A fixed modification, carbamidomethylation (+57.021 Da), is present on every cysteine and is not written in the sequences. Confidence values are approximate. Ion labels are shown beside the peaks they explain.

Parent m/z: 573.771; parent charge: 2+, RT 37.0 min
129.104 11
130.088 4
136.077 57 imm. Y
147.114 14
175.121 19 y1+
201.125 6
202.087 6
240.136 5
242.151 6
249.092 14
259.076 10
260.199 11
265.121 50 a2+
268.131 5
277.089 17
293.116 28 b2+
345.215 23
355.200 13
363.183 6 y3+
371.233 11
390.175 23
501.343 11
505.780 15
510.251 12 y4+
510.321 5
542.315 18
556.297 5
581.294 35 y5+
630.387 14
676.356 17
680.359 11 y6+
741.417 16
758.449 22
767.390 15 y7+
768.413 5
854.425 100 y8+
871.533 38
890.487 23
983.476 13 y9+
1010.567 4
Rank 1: YESSVAFGMR - 0.99
Modified residues: none
Share of listed intensity explained: 48%
Bonds covered: 8 of 9
Neutral mass: 1145.527 Da
Residues whose order the peaks leave open: G8-M9

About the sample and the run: Species sampled: Homo sapiens. Method used for fragmentation: HCD.